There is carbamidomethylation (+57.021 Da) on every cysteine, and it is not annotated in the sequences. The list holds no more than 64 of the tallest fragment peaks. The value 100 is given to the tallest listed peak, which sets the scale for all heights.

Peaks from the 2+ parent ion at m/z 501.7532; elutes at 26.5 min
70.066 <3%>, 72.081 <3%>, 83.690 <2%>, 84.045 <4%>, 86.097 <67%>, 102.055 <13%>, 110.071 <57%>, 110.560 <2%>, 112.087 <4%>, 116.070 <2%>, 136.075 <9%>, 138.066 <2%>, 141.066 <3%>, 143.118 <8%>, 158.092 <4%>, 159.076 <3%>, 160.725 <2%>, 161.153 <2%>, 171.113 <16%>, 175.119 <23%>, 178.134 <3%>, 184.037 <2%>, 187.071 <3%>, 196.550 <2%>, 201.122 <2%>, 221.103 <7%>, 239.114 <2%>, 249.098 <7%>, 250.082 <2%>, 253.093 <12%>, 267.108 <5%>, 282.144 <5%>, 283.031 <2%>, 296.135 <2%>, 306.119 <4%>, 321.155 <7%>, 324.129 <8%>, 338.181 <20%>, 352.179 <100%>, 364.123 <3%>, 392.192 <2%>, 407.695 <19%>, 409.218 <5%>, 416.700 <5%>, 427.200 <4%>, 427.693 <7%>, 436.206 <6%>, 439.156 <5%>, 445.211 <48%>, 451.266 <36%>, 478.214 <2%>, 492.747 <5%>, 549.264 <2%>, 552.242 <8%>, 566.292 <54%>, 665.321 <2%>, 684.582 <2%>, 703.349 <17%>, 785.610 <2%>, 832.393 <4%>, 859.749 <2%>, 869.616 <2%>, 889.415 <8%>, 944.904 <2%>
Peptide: LGEHDIYR
Estimated confidence: 99%
Molecular formula: C44H67N13O14
Monoisotopic mass: 1001.4930 Da
Explained intensity: 89%
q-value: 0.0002
Precursor neutral mass: 1001.492 Da
Explained peaks:
m/z 175.12: y1
m/z 338.18: y2
m/z 451.27: y3
m/z 566.29: y4
m/z 703.35: y5
m/z 352.18: y5²⁺
m/z 832.39: y6
m/z 416.70: y6²⁺
m/z 889.42: y7
m/z 445.21: y7²⁺
m/z 171.11: b2
m/z 552.24: b5
m/z 665.32: b6
m/z 158.09: y1-NH3
m/z 321.16: y2-NH3
m/z 549.26: y4-NH3
m/z 407.70: y6-H2O²⁺
m/z 436.21: y7-H2O²⁺
m/z 282.14: b3-H2O
m/z 143.12: a2
m/z 492.75: precursor-H2O²⁺
m/z 159.08: int. GE-CO
m/z 187.07: int. GE
m/z 239.11: int. EH-CO
m/z 249.10: int. EH-H2O
m/z 253.09: int. HD
m/z 267.11: int. EH
m/z 306.12: int. GEH-H2O
m/z 324.13: int. GEH
m/z 439.16: int. GEHD
m/z 84.05: imm E-H2O
m/z 86.10: imm L/I
m/z 102.06: imm E
m/z 110.07: imm H
m/z 112.09: imm R-NH3
m/z 136.08: imm Y

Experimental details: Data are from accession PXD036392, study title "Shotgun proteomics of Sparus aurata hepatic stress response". The origin of the sample is Sparus aurata. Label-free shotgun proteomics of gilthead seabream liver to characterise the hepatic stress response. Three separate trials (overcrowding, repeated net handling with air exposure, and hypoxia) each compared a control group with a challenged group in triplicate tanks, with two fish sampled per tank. Recorded for this sample: material: liver; trial: hypoxia; time: 48 h. The protein sample was treated with trypsin for digestion. Analysis was carried out on Q Exactive.